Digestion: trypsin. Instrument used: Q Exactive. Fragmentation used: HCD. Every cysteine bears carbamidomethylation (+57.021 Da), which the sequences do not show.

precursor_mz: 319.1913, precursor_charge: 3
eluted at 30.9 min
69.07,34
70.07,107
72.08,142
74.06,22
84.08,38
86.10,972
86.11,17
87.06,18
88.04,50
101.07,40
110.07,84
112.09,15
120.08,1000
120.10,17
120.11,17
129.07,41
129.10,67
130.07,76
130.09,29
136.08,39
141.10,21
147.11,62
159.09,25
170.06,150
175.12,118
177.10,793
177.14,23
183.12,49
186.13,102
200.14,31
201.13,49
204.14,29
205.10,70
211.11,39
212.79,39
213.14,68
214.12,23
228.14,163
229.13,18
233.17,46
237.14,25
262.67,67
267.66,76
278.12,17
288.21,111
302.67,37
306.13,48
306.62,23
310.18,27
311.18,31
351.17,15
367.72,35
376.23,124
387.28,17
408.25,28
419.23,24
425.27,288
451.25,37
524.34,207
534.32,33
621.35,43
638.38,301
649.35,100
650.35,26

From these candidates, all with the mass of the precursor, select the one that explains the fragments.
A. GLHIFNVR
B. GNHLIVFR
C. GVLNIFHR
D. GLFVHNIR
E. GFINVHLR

GFINVHLR, option E. Matched b and y ion counts: 1 for A, 1 for B, 1 for C, 3 for D and 9 for E.

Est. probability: 0.99
Ions assigned: {"F immonium": 120.08, "L/I immonium": 86.10, "a2": 177.10, "y5": 638.38, "y3": 425.27, "y4": 524.34, "internal IN": 228.14, "V immonium": 72.08, "y6²⁺": 376.23, "y1": 175.12, "y2": 288.21, "internal NV-CO": 186.13, "H immonium": 110.07, "b2": 205.10, "y3²⁺": 213.14, "y4²⁺": 262.67, "y5-NH3": 621.35, "y6-NH3²⁺": 367.72, "y5-NH3²⁺": 311.18, "internal IN-CO": 200.14, "b6-H2O": 650.35, "internal VH": 237.14, "internal NV": 214.12, "N immonium": 87.06, "R-NH3 immonium": 112.09}